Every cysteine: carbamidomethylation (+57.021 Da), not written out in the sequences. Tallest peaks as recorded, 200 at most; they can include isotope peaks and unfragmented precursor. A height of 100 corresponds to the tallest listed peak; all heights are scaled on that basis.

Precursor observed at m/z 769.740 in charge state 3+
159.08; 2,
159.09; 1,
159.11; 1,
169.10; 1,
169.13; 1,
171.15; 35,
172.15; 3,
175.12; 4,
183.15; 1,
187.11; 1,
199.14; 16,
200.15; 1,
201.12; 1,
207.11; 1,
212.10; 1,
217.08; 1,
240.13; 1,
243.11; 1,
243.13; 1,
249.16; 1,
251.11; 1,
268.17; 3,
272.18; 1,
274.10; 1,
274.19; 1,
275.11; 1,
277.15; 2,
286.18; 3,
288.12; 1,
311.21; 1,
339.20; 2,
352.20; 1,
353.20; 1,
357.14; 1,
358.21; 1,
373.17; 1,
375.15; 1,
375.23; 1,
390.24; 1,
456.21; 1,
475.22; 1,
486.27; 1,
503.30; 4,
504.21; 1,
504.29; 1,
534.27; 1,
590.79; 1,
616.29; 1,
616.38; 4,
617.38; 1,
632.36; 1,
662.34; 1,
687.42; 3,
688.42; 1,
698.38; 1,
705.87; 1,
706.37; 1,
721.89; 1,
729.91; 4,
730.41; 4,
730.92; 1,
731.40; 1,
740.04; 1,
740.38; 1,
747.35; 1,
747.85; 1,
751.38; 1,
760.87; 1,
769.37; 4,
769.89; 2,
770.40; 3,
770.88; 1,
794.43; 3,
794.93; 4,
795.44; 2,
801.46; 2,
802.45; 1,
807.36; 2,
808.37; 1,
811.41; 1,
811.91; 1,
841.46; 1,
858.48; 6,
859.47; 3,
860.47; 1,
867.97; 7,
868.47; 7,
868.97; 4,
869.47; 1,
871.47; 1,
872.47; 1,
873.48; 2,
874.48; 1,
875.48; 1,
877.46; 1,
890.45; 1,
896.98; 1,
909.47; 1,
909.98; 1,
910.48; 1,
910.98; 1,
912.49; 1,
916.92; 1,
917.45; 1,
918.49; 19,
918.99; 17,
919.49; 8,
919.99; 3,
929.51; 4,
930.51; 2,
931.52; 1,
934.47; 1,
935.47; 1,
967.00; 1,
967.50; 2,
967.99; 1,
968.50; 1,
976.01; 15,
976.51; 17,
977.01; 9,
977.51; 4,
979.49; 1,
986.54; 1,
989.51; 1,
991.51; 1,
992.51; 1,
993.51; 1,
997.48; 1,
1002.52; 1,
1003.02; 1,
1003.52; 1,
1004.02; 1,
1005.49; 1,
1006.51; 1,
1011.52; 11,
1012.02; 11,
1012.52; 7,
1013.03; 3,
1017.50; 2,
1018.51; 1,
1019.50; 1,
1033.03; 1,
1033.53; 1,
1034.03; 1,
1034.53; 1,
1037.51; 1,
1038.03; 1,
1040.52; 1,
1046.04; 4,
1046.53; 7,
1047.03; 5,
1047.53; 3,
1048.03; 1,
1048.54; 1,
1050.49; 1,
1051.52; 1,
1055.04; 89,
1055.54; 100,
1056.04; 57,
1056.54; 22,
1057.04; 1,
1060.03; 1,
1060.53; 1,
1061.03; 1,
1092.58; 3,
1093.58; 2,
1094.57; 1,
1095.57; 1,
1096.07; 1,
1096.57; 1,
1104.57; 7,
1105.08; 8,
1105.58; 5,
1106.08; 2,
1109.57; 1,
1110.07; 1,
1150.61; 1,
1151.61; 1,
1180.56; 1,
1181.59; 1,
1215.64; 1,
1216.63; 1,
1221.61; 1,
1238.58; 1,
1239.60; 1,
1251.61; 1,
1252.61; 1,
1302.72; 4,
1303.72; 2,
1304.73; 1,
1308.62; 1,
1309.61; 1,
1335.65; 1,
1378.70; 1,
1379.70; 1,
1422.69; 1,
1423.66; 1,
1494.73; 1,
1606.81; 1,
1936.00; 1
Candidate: VVSADTFERPIYAGNAIQTVR [99%]
Monoisotopic mass: 2306.2019 Da
Share of listed intensity explained: 89%
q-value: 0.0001
Observed mass: 2306.198 Da
Order taken from the database: P10-I11
Annotation:
175.12: y1
274.19: y2
375.23: y3
503.30: y4
616.38: y5
687.42: y6
801.46: y7
858.48: y8
929.51: y9
1092.58: y10
1302.72: y12
729.91: y13^2+
794.43: y14^2+
867.97: y15^2+
918.49: y16^2+
976.01: y17^2+
1011.52: y18^2+
1055.04: y19^2+
1104.57: y20^2+
199.14: b2
286.18: b3
1005.49: b9
1215.64: b11
1378.70: b12
967.00: b18^2+
358.21: y3-NH3
486.27: y4-NH3
841.46: y8-NH3
912.49: y9-NH3
909.98: y16-NH3^2+
967.50: y17-NH3^2+
1002.52: y18-H2O^2+
1046.04: y19-H2O^2+
1046.53: y19-NH3^2+
1095.57: y20-H2O^2+
268.17: b3-H2O
339.20: b4-H2O
171.15: a2
977.51: a9
159.08: int(SA)
159.11: int(VS-CO)
169.10: int(VS-H2O)
187.11: int(VS)
201.12: int(TV)
217.08: int(DT)
243.11: int(AGN)
249.16: int(IY-CO)
274.10: int(SAD)
277.15: int(IY)
288.12: int(ADT)
373.17: int(VSAD)
375.15: int(SADT)
534.27: int(TFER)
172.15: a2 iso1
200.15: b2 iso1
275.11: int(SAD) iso1
504.29: y4 iso1
617.38: y5 iso1
688.42: y6 iso1
730.41: y13^2+ iso1
730.92: y13^2+ iso2
794.93: y14^2+ iso1
795.44: y14^2+ iso2
868.47: y15^2+ iso1
868.97: y15^2+ iso2
869.47: y15^2+ iso3
910.48: y16-NH3^2+ iso1
910.98: y16-NH3^2+ iso2
918.99: y16^2+ iso1
919.49: y16^2+ iso2
919.99: y16^2+ iso3
930.51: y9 iso1
931.52: y9 iso2
976.51: y17^2+ iso1
977.01: y17^2+ iso2
1003.02: y18-H2O^2+ iso1
1003.52: y18-H2O^2+ iso2
1004.02: y18-H2O^2+ iso3
1012.02: y18^2+ iso1
1012.52: y18^2+ iso2
1013.03: y18^2+ iso3
1047.03: y19-NH3^2+ iso1
1047.53: y19-NH3^2+ iso2
1048.03: y19-NH3^2+ iso3
1055.54: y19^2+ iso1
1056.04: y19^2+ iso2
1056.54: y19^2+ iso3
1093.58: y10 iso1
1094.57: y10 iso2
1096.07: y20-H2O^2+ iso1
1096.57: y20-H2O^2+ iso2
1105.08: y20^2+ iso1
1105.58: y20^2+ iso2
1106.08: y20^2+ iso3
1303.72: y12 iso1
1304.73: y12 iso2
1379.70: b12 iso1

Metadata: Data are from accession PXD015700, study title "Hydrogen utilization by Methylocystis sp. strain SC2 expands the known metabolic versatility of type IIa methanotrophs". This sample is of Methylocystis hydrogenophila origin. Enzyme: trypsin. Measurements were performed with Q Exactive as the instrument.